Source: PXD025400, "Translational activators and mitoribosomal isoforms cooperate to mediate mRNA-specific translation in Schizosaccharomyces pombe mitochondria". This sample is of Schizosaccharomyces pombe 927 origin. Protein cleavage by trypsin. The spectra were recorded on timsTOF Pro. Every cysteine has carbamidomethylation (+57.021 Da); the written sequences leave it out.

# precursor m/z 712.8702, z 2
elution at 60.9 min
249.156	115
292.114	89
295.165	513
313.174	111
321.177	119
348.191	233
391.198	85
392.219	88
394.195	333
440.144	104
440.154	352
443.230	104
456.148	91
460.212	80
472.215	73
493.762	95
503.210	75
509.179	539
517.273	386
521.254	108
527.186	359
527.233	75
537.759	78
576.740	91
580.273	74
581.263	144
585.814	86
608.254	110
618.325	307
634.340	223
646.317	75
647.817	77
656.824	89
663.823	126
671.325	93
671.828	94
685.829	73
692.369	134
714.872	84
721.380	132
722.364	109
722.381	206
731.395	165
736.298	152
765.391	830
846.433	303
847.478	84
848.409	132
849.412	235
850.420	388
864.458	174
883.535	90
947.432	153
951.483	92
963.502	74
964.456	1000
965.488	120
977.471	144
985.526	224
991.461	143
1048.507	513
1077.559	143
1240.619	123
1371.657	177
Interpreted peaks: 321.177 [y3 +SSK], 392.219 [y4 +A], 521.254 [y5 +E], 634.340 [y6 +L], 721.380 [y7 +S], 850.420 [y8 +E], 964.456 [y9 +N], 1077.559 [y10 +I], 1240.619 [y11 +Y], 348.191 [b3 +ALY], 947.432 [y9-NH3], 391.198 [internal YIN]
Call: ALYINESLEASSK [0.99]
Precursor mass error: +4.5 ppm
Intensity explained: 23%
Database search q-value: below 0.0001
Measured neutral mass: 1423.726 Da